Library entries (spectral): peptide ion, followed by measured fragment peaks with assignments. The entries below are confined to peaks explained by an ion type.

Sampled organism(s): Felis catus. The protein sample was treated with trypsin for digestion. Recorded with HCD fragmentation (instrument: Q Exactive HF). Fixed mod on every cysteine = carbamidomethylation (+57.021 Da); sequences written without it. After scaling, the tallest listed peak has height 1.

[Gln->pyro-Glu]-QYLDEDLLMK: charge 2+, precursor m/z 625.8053
{101.071, 0.12} <immonium Q>,
{129.102, 0.66} <y1-H2O>,
{130.087, 0.46} <y1-NH3>,
{136.076, 0.73} <immonium Y>,
{147.113, 1.00} <y1>,
{201.123, 0.32} <LD-CO internal>,
{229.119, 0.39} <LD internal>,
{245.076, 0.34} <DE internal>,
{247.108, 0.49} <a2>,
{278.154, 0.71} <y2>,
{358.162, 0.15} <LDE internal>,
{360.105, 0.63} <DED internal>,
{388.185, 0.11} <b3>,
{391.235, 0.32} <y3>,
{473.188, 0.39} <LDED internal>,
{480.245, 0.11} <y8-NH3²⁺>,
{619.357, 0.10} <y5>,
{748.388, 0.10} <y6>,
{863.418, 0.44} <y7>
Confidence in the match: very strong, 99%

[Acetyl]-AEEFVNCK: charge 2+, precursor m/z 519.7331
{72.082, 0.21} <immonium V>,
{84.045, 0.28} <immonium E-H2O>,
{84.081, 0.09} <immonium K-NH3>,
{86.061, 0.20} <a1>,
{102.055, 1.00} <immonium E>,
{114.055, 0.64} <b1>,
{120.081, 0.44} <immonium F>,
{129.102, 0.12} <y1-H2O>,
{130.086, 0.07} <y1-NH3>,
{133.043, 0.06} <immonium C(cam)>,
{147.113, 0.15} <y1>,
{214.119, 0.06} <VN internal>,
{219.149, 0.12} <FV-CO internal>,
{241.082, 0.23} <EE-H2O internal>,
{243.098, 0.41} <b2>,
{247.086, 0.05} <NC-CO internal>,
{247.145, 0.05} <FV internal>,
{249.124, 0.06} <EF-CO internal>,
{259.092, 0.35} <EE internal>,
{275.081, 0.17} <NC internal>,
{277.118, 0.04} <EF internal>,
{289.134, 0.06} <y2-H2O>,
{290.117, 0.05} <y2-NH3>,
{307.144, 0.55} <y2>,
{361.187, 0.05} <FVN internal>,
{372.141, 0.18} <b3>,
{374.150, 0.05} <VNC internal>,
{404.160, 0.25} <y3-NH3>,
{421.187, 0.63} <y3>,
{503.229, 0.07} <y4-NH3>,
{667.325, 0.25} <y5>,
{778.355, 0.04} <y6-H2O>,
{796.363, 0.07} <y6>
Confidence in the match: very strong, 99%